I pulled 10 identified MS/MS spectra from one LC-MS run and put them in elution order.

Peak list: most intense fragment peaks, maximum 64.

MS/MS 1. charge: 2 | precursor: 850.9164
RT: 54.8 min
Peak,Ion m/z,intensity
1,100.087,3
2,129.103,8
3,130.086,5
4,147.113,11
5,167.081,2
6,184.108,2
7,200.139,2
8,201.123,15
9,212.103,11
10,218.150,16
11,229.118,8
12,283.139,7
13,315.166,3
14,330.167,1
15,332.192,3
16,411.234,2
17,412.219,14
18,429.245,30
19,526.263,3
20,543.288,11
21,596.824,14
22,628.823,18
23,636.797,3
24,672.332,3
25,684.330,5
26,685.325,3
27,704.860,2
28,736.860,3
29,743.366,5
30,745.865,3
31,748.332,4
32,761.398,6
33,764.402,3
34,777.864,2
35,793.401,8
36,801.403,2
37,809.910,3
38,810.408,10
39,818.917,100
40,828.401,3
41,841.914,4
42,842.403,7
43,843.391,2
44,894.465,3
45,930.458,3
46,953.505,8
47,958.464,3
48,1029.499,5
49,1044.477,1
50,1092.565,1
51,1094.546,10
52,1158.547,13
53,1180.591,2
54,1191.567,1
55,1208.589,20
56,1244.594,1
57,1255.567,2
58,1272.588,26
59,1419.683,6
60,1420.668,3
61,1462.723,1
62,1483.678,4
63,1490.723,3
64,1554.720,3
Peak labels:
m/z 147.113: y1+
m/z 218.150: y2+
m/z 332.192: y3+
m/z 429.245: y4+
m/z 543.288: y5+
m/z 672.332: y6+
m/z 743.366: y7+
m/z 953.505: y9+
m/z 628.823: y11++
m/z 736.860: y13++
m/z 793.401: y14++
m/z 229.118: b2+
m/z 330.167: b3+
m/z 748.332: b6+
m/z 958.464: b8+
m/z 1029.499: b9+
m/z 1158.547: b10+
m/z 1272.588: b11+
m/z 636.797: b11++
m/z 685.325: b12++
m/z 1483.678: b13+
m/z 1554.720: b14+
m/z 777.864: b14++
m/z 129.103: y1-H2O+
m/z 130.086: y1-NH3+
m/z 200.139: y2-H2O+
m/z 315.166: y3-NH3+
m/z 411.234: y4-H2O+
m/z 412.219: y4-NH3+
m/z 526.263: y5-NH3+
m/z 596.824: y11-CH4SO++
m/z 704.860: y13-CH4SO++
m/z 761.398: y14-CH4SO++
m/z 684.330: b6-CH4SO+
m/z 894.465: b8-CH4SO+
m/z 1094.546: b10-CH4SO+
m/z 1208.589: b11-CH4SO+
m/z 1255.567: b11-NH3+
m/z 1419.683: b13-CH4SO+
m/z 1490.723: b14-CH4SO+
m/z 201.123: a2+
m/z 1244.594: a11+
m/z 818.917: parent-CH4SO++
m/z 841.914: parent-H2O++
m/z 842.403: parent-NH3++
m/z 184.108: int. NP-CO
m/z 212.103: int. NP
m/z 283.139: int. PNA
Peptide call: DITDM(ox)RPIAENPNAK
Estimated probability: 0.99
Modified residues: oxidation on M5
Order not fixed by the main ion series: M5-R6, P7-I8

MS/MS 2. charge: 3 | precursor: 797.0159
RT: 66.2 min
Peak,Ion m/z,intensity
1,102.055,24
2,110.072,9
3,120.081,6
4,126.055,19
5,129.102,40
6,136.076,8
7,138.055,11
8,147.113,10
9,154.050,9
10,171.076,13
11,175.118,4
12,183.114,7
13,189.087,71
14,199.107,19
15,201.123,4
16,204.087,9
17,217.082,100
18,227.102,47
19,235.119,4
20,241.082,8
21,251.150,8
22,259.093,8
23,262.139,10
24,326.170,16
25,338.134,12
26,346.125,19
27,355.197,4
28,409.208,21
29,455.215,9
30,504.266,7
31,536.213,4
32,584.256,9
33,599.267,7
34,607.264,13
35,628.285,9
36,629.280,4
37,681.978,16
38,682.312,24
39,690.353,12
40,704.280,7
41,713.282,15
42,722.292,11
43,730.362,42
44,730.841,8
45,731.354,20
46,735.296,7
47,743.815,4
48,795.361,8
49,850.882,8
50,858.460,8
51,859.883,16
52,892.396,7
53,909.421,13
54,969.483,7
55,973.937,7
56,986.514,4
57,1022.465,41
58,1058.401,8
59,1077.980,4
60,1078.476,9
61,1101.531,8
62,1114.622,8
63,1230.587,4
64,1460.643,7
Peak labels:
m/z 504.266: y4+
m/z 730.362: y6+
m/z 858.460: y7+
m/z 986.514: y8+
m/z 1230.587: y10+
m/z 730.841: y12++
m/z 795.361: y13++
m/z 859.883: y14++
m/z 909.421: y15++
m/z 973.937: y16++
m/z 1022.465: y17++
m/z 681.978: y17+++
m/z 217.082: b2+
m/z 346.125: b3+
m/z 969.483: y8-NH3+
m/z 850.882: y14-H2O++
m/z 1077.980: y18-H2O++
m/z 1078.476: y18-NH3++
m/z 189.087: a2+
m/z 199.107: int. EP-CO
m/z 227.102: int. EP
m/z 241.082: int. EE-H2O
m/z 259.093: int. EE
m/z 326.170: int. PEV
m/z 355.197: int. KPE
m/z 455.215: int. EPEV
m/z 584.256: int. PEVEE
m/z 599.267: int. PEKDE
m/z 102.055: imm E
m/z 682.312: y17+++ isotope
Peptide call: SEEPEVEETEEDQKPEKDEL
Estimated probability: 0.99
Modified residues: none
Protein's organism: Aedes aegypti
Order not fixed by the main ion series: S1-E2, T9-E10, E11-D12, P15-E16, K17-L20

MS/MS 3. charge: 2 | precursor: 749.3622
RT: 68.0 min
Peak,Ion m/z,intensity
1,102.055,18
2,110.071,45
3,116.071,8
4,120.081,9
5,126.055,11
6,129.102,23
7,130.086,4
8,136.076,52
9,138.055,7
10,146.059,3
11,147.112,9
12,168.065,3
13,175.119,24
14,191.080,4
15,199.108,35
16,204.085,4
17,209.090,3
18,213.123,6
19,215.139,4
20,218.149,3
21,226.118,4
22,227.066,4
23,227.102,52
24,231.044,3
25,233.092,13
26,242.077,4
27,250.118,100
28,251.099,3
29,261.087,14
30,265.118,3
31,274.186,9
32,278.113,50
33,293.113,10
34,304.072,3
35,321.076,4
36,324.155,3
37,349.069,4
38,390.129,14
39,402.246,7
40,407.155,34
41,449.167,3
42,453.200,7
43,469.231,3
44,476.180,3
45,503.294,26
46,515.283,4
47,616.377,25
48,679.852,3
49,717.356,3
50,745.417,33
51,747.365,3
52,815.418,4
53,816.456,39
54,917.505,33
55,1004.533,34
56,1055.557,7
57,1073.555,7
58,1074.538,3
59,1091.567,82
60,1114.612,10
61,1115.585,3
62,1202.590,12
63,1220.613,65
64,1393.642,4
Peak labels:
m/z 175.119: y1+
m/z 274.186: y2+
m/z 402.246: y3+
m/z 503.294: y4+
m/z 616.377: y5+
m/z 745.417: y6+
m/z 816.456: y7+
m/z 917.505: y8+
m/z 1004.533: y9+
m/z 1091.567: y10+
m/z 1220.613: y11+
m/z 278.113: b2+
m/z 407.155: b3+
m/z 1073.555: y10-H2O+
m/z 1074.538: y10-NH3+
m/z 1202.590: y11-H2O+
m/z 261.087: b2-NH3+
m/z 390.129: b3-NH3+
m/z 476.180: b4-H2O+
m/z 250.118: a2+
m/z 215.139: int. IT
m/z 265.118: int. YE-CO
m/z 293.113: int. YE
m/z 102.055: imm E
m/z 136.076: imm Y
Peptide call: NYESSTAEITQVR
Estimated probability: 0.99
Modified residues: none
Order not fixed by the main ion series: N1-Y2

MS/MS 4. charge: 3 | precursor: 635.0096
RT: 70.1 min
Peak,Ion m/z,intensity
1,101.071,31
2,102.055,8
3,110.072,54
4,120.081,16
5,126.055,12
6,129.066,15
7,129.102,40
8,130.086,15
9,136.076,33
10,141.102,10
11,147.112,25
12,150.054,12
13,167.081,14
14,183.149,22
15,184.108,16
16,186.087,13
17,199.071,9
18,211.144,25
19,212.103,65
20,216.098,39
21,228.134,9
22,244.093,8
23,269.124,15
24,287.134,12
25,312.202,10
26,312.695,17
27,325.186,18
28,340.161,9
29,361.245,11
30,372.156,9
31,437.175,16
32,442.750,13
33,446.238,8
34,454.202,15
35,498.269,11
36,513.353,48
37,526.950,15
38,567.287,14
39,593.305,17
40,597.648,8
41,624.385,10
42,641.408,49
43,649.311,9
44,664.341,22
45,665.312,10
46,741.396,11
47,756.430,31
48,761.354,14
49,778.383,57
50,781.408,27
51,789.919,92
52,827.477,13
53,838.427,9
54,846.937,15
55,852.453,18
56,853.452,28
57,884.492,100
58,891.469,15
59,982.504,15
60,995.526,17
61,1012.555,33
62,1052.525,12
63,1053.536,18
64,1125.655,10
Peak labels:
m/z 147.112: y1+
m/z 513.353: y4+
m/z 641.408: y5+
m/z 756.430: y6+
m/z 827.477: y7+
m/z 884.492: y8+
m/z 442.750: y8++
m/z 1012.555: y9+
m/z 741.396: y14++
m/z 789.919: y15++
m/z 526.950: y15+++
m/z 846.937: y16++
m/z 211.144: b2+
m/z 325.186: b3+
m/z 593.305: b6+
m/z 664.341: b7+
m/z 778.383: b8+
m/z 891.469: b9+
m/z 129.102: y1-H2O+
m/z 130.086: y1-NH3+
m/z 624.385: y5-NH3+
m/z 312.695: y5-NH3++
m/z 995.526: y9-NH3+
m/z 498.269: y9-NH3++
m/z 781.408: y15-NH3++
m/z 838.427: y16-NH3++
m/z 761.354: b8-NH3+
m/z 183.149: a2+
m/z 129.066: int. GA
m/z 184.108: int. PN-CO
m/z 186.087: int. NA
m/z 212.103: int. PN
m/z 216.098: int. DQ-CO
m/z 228.134: int. NL
m/z 244.093: int. DQ
m/z 269.124: int. NPG
m/z 340.161: int. PGNA
m/z 454.202: int. PGNAN
m/z 567.287: int. PGNANL
m/z 101.071: imm Q
Peptide call: LPNPGNANLQGADQPLRK
Estimated probability: 0.95
Modified residues: none
Order not fixed by the main ion series: L1-P2, G5-N6, P15-R17

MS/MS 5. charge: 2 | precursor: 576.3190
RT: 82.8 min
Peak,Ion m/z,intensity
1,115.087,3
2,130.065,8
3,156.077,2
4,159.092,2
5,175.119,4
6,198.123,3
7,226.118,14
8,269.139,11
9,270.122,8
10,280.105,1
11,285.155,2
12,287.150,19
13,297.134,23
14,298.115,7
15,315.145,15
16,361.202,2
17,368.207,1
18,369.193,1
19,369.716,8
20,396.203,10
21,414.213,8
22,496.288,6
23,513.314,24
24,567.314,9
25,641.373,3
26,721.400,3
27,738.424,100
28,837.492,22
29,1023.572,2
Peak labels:
m/z 175.119: y1+
m/z 513.314: y4+
m/z 641.373: y5+
m/z 738.424: y6+
m/z 369.716: y6++
m/z 837.492: y7+
m/z 1023.572: y8+
m/z 315.145: b2+
m/z 414.213: b3+
m/z 496.288: y4-NH3+
m/z 721.400: y6-NH3+
m/z 361.202: y6-NH3++
m/z 297.134: b2-H2O+
m/z 298.115: b2-NH3+
m/z 396.203: b3-H2O+
m/z 287.150: a2+
m/z 567.314: parent-H2O++
m/z 198.123: int. PQ-CO
m/z 226.118: int. PQ
m/z 159.092: imm W
Peptide call: QWVPQPQLR
Estimated probability: 0.99
Modified residues: none
Order not fixed by the main ion series: P6-L8

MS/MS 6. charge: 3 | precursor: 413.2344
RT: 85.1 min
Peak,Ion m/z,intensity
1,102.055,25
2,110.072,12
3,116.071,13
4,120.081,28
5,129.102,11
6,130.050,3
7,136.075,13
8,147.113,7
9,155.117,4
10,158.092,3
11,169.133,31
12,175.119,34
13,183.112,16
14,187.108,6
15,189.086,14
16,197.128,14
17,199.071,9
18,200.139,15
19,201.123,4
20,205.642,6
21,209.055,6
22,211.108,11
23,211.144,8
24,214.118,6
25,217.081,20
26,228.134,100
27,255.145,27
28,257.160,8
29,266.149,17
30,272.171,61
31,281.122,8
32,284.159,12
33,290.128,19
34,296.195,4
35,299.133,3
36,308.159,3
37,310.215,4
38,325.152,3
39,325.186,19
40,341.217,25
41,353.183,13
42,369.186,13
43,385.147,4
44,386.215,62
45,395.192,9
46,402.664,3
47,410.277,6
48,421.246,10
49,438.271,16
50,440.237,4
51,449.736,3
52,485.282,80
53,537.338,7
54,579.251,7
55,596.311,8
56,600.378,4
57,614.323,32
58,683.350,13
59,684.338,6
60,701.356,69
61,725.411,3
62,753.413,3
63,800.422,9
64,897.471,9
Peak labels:
m/z 175.119: y1+
m/z 272.171: y2+
m/z 386.215: y3+
m/z 485.282: y4+
m/z 614.323: y5+
m/z 701.356: y6+
m/z 800.422: y7+
m/z 897.471: y8+
m/z 228.134: b2+
m/z 341.217: b3+
m/z 438.271: b4+
m/z 537.338: b5+
m/z 753.413: b7+
m/z 158.092: y1-NH3+
m/z 255.145: y2-NH3+
m/z 369.186: y3-NH3+
m/z 596.311: y5-H2O+
m/z 683.350: y6-H2O+
m/z 440.237: y8-H2O++
m/z 211.108: b2-NH3+
m/z 421.246: b4-NH3+
m/z 200.139: a2+
m/z 410.277: a4+
m/z 169.133: int. PV-CO
m/z 187.108: int. VS
m/z 189.086: int. SE-CO
m/z 197.128: int. PV
m/z 199.071: int. SE-H2O
m/z 211.144: int. IP
m/z 214.118: int. VN
m/z 217.081: int. SE
m/z 266.149: int. PVS-H2O
m/z 284.159: int. PVS
m/z 310.215: int. IPV
m/z 325.186: int. NIP
m/z 102.055: imm E
Peptide call: LNIPVSEVNPR
Estimated probability: 0.99
Modified residues: none
Order not fixed by the main ion series: L1-N2

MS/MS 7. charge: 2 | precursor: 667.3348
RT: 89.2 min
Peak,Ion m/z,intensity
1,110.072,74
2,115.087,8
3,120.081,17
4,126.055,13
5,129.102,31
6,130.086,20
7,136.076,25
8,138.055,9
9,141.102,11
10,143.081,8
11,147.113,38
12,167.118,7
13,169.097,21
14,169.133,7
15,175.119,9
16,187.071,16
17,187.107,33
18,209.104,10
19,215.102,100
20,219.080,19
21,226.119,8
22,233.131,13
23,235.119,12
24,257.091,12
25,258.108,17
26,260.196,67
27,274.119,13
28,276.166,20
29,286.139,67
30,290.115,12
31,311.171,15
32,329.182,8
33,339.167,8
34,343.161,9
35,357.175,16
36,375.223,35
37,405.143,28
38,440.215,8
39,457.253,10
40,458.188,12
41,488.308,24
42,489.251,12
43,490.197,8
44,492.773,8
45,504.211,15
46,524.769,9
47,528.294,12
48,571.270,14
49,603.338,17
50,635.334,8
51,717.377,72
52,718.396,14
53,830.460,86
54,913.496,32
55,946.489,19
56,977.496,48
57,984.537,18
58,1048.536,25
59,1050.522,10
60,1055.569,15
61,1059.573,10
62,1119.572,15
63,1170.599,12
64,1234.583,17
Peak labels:
m/z 147.113: y1+
m/z 260.196: y2+
m/z 375.223: y3+
m/z 488.308: y4+
m/z 603.338: y5+
m/z 717.377: y6+
m/z 830.460: y7+
m/z 977.496: y8+
m/z 489.251: y8++
m/z 1048.536: y9+
m/z 524.769: y9++
m/z 1119.572: y10+
m/z 215.102: b2+
m/z 286.139: b3+
m/z 357.175: b4+
m/z 504.211: b5+
m/z 129.102: y1-H2O+
m/z 130.086: y1-NH3+
m/z 913.496: y8-CH4SO+
m/z 457.253: y8-CH4SO++
m/z 984.537: y9-CH4SO+
m/z 492.773: y9-CH4SO++
m/z 1055.569: y10-CH4SO+
m/z 1170.599: y11-CH4SO+
m/z 339.167: b4-H2O+
m/z 440.215: b5-CH4SO+
m/z 187.107: a2+
m/z 329.182: a4+
m/z 635.334: parent-CH4SO++
m/z 115.087: int. AA-CO
m/z 143.081: int. AA
m/z 187.071: int. DA
m/z 219.080: int. AM(ox)
m/z 258.108: int. DAA
m/z 290.115: int. AAM(ox)
m/z 343.161: int. IND
m/z 405.143: int. DAAM(ox)
m/z 458.188: int. NDID
m/z 490.197: int. M(ox)IND
Peptide call: VDAAM(ox)INDIDLK
Estimated probability: 0.99
Modified residues: oxidation on M5
Order not fixed by the main ion series: V1-D2

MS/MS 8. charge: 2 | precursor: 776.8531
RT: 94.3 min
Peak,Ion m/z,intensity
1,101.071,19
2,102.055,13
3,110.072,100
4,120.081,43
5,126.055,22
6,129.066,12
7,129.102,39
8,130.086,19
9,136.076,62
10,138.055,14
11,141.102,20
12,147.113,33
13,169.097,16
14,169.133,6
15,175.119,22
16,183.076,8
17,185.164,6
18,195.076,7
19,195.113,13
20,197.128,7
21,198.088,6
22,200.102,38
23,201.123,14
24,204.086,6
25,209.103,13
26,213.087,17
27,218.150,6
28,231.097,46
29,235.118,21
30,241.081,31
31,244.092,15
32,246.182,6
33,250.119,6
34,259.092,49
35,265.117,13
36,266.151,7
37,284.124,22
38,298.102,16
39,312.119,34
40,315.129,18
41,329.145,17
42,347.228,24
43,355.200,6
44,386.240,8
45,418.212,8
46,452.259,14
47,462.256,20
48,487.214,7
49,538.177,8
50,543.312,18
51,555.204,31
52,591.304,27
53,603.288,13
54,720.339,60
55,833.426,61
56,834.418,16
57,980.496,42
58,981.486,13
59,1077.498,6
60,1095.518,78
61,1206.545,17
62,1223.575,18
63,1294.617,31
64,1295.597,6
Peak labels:
m/z 147.113: y1+
m/z 246.182: y2+
m/z 347.228: y3+
m/z 462.256: y4+
m/z 591.304: y5+
m/z 720.339: y6+
m/z 833.426: y7+
m/z 980.496: y8+
m/z 1095.518: y9+
m/z 1223.575: y10+
m/z 1294.617: y11+
m/z 259.092: b2+
m/z 129.102: y1-H2O+
m/z 130.086: y1-NH3+
m/z 1077.498: y9-H2O+
m/z 1206.545: y10-NH3+
m/z 603.288: y10-H2O++
m/z 241.081: b2-H2O+
m/z 312.119: b3-H2O+
m/z 555.204: b5-H2O+
m/z 102.055: a1+
m/z 231.097: a2+
m/z 200.102: int. AQ
m/z 201.123: int. TV
m/z 244.092: int. QD
m/z 315.129: int. AQD
m/z 329.145: int. EAQ
m/z 101.071: imm Q
m/z 120.081: imm F
Peptide call: EEAQDFLEEDTVK
Estimated probability: 0.99
Modified residues: none
Protein's organism: Aedes aegypti
Order not fixed by the main ion series: none

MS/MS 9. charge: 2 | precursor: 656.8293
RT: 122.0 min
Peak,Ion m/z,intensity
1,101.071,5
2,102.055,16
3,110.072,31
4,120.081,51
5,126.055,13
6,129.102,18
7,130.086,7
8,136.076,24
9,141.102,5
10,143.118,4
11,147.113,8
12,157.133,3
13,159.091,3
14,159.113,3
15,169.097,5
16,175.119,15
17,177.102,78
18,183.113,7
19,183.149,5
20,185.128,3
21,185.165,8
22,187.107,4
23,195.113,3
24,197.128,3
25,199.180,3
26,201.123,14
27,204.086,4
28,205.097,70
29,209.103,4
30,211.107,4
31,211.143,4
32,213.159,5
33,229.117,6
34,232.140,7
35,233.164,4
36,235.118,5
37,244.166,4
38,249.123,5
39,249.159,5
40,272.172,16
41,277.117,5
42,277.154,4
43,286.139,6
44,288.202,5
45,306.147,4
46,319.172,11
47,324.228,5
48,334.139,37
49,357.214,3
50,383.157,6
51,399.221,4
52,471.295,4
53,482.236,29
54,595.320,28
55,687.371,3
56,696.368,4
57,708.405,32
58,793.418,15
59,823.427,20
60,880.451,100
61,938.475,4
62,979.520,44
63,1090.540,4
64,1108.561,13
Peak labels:
m/z 175.119: y1+
m/z 232.140: y2+
m/z 319.172: y3+
m/z 482.236: y4+
m/z 595.320: y5+
m/z 708.405: y6+
m/z 823.427: y7+
m/z 880.451: y8+
m/z 979.520: y9+
m/z 1108.561: y10+
m/z 205.097: b2+
m/z 334.139: b3+
m/z 177.102: a2+
m/z 306.147: a3+
m/z 201.123: int. EV-CO
m/z 211.107: int. EV-H2O
m/z 229.117: int. EV
m/z 249.123: int. FE-CO
m/z 249.159: int. IY-CO
m/z 277.117: int. FE
m/z 277.154: int. IY
m/z 286.139: int. EVG
m/z 399.221: int. GDII
m/z 102.055: imm E
m/z 120.081: imm F
m/z 136.076: imm Y
Peptide call: GFEVGDIIYSGR
Estimated probability: 0.99
Modified residues: none
Order not fixed by the main ion series: G1-F2

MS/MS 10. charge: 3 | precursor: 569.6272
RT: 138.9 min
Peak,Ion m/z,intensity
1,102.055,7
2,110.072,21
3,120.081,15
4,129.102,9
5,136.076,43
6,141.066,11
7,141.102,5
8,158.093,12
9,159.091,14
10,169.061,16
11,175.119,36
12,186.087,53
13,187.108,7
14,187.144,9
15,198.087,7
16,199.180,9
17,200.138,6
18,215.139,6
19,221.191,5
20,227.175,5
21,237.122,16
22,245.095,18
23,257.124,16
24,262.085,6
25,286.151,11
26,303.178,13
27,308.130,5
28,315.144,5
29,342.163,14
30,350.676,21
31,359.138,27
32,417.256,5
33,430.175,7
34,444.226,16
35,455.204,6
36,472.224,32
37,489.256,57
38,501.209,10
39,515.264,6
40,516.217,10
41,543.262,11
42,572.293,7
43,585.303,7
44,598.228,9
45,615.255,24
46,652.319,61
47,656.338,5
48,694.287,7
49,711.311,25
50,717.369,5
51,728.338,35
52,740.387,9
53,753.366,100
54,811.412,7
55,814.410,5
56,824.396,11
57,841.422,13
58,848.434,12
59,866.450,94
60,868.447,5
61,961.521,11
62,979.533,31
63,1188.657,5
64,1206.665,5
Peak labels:
m/z 175.119: y1+
m/z 303.178: y2+
m/z 489.256: y3+
m/z 652.319: y4+
m/z 753.366: y5+
m/z 866.450: y6+
m/z 979.533: y7+
m/z 1206.665: y9+
m/z 186.087: b2+
m/z 257.124: b3+
m/z 501.209: b5+
m/z 615.255: b6+
m/z 728.338: b7+
m/z 841.422: b8+
m/z 286.151: y2-NH3+
m/z 848.434: y6-H2O+
m/z 961.521: y7-H2O+
m/z 1188.657: y9-H2O+
m/z 717.369: y11-NH3++
m/z 169.061: b2-NH3+
m/z 598.228: b6-NH3+
m/z 711.311: b7-NH3+
m/z 824.396: b8-NH3+
m/z 158.093: a2+
m/z 187.144: int. LT-CO
m/z 199.180: int. IL-CO
m/z 215.139: int. LT
m/z 227.175: int. IL
m/z 245.095: int. PM(ox)
m/z 262.085: int. M(ox)N
m/z 315.144: int. WQ
m/z 359.138: int. PM(ox)N
m/z 430.175: int. NAPM(ox)
m/z 472.224: int. PM(ox)NI
m/z 585.303: int. PM(ox)NIL
m/z 136.076: imm Y
m/z 159.091: imm W
Peptide call: ANAPM(ox)NILLTYWQR
Estimated probability: 0.99
Modified residues: oxidation on M5
Order not fixed by the main ion series: A1-N2, P4-M5

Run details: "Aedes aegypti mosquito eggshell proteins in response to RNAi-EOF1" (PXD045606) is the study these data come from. Sample from Aedes aegypti aegypti. Recorded for this sample: material: eggshell from mature ovarian follicles; extract: 6 M guanidine hydrochloride extraction, gel band; time: 4 days after blood meal. The digestion used trypsin. MS instrument: Q Exactive Plus.